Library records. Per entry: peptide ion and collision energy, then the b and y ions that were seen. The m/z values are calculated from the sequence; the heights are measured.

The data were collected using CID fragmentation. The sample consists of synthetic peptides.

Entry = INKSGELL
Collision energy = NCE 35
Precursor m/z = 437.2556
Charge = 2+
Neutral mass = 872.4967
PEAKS
<mz>132.102</mz><i>21</i> y_1+
<mz>228.134</mz><i>35</i> b_2+
<mz>245.186</mz><i>38</i> y_2+
<mz>315.166</mz><i>2</i> b_6++
<mz>323.692</mz><i>2</i> y_6++
<mz>356.229</mz><i>17</i> b_3+
<mz>371.708</mz><i>45</i> b_7++
<mz>374.229</mz><i>3</i> y_3+
<mz>380.714</mz><i>16</i> y_7++
<mz>431.250</mz><i>4</i> y_4+
<mz>443.261</mz><i>3</i> b_4+
<mz>500.283</mz><i>12</i> b_5+
<mz>518.282</mz><i>23</i> y_5+
<mz>629.325</mz><i>43</i> b_6+
<mz>646.377</mz><i>100</i> y_6+
<mz>742.409</mz><i>83</i> b_7+
<mz>760.420</mz><i>46</i> y_7+
END

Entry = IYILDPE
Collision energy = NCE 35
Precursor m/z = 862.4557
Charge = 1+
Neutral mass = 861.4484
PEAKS
<mz>245.113</mz><i>2</i> y_2+
<mz>277.155</mz><i>8</i> b_2+
<mz>360.140</mz><i>4</i> y_3+
<mz>390.239</mz><i>12</i> b_3+
<mz>473.224</mz><i>3</i> y_4+
<mz>503.323</mz><i>6</i> b_4+
<mz>586.308</mz><i>3</i> y_5+
<mz>618.350</mz><i>100</i> b_5+
<mz>715.403</mz><i>3</i> b_6+
<mz>749.372</mz><i>1</i> y_6+
END

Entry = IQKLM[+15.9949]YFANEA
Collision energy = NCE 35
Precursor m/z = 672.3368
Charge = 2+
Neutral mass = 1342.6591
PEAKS
<mz>219.098</mz><i>5</i> y_2+
<mz>242.150</mz><i>22</i> b_2+
<mz>315.686</mz><i>11</i> b_5++
<mz>333.140</mz><i>18</i> y_3+
<mz>370.245</mz><i>13</i> b_3+
<mz>404.178</mz><i>17</i> y_4+
<mz>470.752</mz><i>2</i> b_7++
<mz>483.329</mz><i>20</i> b_4+
<mz>506.270</mz><i>3</i> b_8++
<mz>551.246</mz><i>36</i> y_5+
<mz>563.292</mz><i>16</i> b_9++
<mz>615.795</mz><i>20</i> y_10++
<mz>627.813</mz><i>100</i> b_10++
<mz>630.364</mz><i>76</i> b_5+
<mz>714.309</mz><i>45</i> y_6+
<mz>793.428</mz><i>62</i> b_6+
<mz>861.345</mz><i>21</i> y_7+
<mz>940.496</mz><i>61</i> b_7+
<mz>974.429</mz><i>37</i> y_8+
<mz>1011.533</mz><i>59</i> b_8+
<mz>1102.524</mz><i>80</i> y_9+
<mz>1125.576</mz><i>31</i> b_9+
<mz>1230.582</mz><i>2</i> y_10+
END

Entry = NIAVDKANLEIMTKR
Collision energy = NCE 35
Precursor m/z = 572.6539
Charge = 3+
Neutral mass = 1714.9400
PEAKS
<mz>228.134</mz><i>4</i> b_2+
<mz>299.171</mz><i>2</i> b_3+
<mz>324.697</mz><i>2</i> y_5++
<mz>404.262</mz><i>2</i> y_3+
<mz>534.788</mz><i>6</i> b_10++
<mz>535.302</mz><i>6</i> y_4+
<mz>538.300</mz><i>6</i> y_9++
<mz>602.348</mz><i>5</i> y_10++
<mz>648.386</mz><i>3</i> y_5+
<mz>659.861</mz><i>8</i> y_11++
<mz>709.395</mz><i>18</i> y_12++
<mz>744.914</mz><i>100</i> y_13++
<mz>777.429</mz><i>2</i> y_6+
<mz>801.456</mz><i>2</i> y_14++
END